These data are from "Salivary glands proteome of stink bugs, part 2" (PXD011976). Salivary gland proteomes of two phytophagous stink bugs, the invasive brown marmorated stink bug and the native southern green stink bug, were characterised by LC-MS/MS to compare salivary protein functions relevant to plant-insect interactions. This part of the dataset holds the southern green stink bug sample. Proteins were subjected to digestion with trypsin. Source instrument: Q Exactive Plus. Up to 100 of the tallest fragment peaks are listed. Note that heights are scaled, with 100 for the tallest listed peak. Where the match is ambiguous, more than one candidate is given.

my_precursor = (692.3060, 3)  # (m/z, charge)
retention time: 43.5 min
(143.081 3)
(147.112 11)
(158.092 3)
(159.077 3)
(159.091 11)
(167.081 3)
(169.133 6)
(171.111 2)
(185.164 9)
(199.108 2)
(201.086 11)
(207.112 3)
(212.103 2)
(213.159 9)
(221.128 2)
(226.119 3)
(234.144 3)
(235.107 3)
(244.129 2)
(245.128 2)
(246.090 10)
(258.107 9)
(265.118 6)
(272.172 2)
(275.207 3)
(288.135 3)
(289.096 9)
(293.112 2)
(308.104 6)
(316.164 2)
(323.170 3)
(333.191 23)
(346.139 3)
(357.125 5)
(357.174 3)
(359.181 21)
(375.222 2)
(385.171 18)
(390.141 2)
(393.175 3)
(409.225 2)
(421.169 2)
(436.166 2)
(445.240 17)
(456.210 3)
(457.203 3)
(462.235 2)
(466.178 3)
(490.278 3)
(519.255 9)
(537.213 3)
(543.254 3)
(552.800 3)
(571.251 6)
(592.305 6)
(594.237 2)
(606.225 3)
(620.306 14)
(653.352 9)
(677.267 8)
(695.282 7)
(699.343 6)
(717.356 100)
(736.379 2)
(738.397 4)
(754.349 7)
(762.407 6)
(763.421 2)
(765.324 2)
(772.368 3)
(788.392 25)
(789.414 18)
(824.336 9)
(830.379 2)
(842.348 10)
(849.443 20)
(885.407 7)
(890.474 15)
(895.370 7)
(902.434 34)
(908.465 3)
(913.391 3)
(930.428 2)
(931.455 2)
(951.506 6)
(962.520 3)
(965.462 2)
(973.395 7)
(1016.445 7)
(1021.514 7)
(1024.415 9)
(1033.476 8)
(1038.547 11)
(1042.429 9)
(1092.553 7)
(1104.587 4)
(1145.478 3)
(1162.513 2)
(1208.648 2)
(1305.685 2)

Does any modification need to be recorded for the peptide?
Yes, it is modified: carbamidomethylation on C4.

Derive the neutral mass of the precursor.
Multiplying (m/z − 1.00728) by 3 gives a neutral mass of 2073.896 Da.

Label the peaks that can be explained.
  147.112 y1
  159.077 b2
  159.091 immonium W
  171.111 int PT-28
  199.108 int PT
  201.086 int AE
  207.112 int SF-28
  235.107 int SF
  246.090 int MN
  288.135 b3-18
  289.096 int C(cam)Q
  308.104 int FC(cam)
  316.164 y2-17
  333.191 y2
  359.181 y6^2
  385.171 int PTGE
  390.141 int C(cam)QT
  436.166 int FC(cam)Q
  462.235 y3
  466.178 b4
  519.255 y4
  537.213 int FC(cam)QT
  571.251 int PTGEW
  594.237 b5
  620.306 y5
  677.267 b6-18
  695.282 b6
  699.343 y6-18
  717.356 y6
  788.392 y7
  824.336 b7-18
  842.348 b7
  885.407 y8-17
  895.370 b8-18
  902.434 y8
  913.391 b8
  1016.445 y9-17
  1024.415 b9-18
  1033.476 y9
  1042.429 b9
  1162.513 y10

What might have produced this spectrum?
1) ASFC(cam)QTFAEMNAPTGEWK	almost certain

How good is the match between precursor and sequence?
Compared with the calculated m/z (692.3048), the error amounts to +1.8 ppm.